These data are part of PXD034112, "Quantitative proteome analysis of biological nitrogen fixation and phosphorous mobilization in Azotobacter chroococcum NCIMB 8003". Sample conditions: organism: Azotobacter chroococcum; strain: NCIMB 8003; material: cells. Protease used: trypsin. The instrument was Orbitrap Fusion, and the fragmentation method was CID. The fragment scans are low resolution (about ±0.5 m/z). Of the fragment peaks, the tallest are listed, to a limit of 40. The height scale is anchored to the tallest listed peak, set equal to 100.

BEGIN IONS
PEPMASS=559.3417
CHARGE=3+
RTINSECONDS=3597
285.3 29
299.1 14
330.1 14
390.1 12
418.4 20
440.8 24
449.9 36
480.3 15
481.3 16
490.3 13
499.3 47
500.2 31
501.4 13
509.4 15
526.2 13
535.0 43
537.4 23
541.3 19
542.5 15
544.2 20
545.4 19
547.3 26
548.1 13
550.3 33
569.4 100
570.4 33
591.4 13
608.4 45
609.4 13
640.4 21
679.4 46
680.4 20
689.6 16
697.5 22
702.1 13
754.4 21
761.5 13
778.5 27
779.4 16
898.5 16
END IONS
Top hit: LNAPLVAVGSGQPVVVR
Certainty: very high, 99%
Chemical formula: C75H130N22O21; Backbone bonds with an ion: 10 of 16; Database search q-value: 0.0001; Precursor neutral mass: 1675.003 Da
Peak assignments:
569.4	y5
499.3	y10++
679.4	b7
608.4	b6
535.0	y11++
449.9	y9++
570.4	y5 M+1
285.3	y5++
778.5	b8
697.5	y6
754.4	y7
418.4	b9++
689.6	y14++
481.3	b11-H2O++ or a5
898.5	y9
779.4	b8 M+1
509.4	b5
299.1	b3
591.4	b6-NH3
702.1	b15++
609.4	b6 M+1
490.3	b11++ or y10-H2O++
390.1	b8++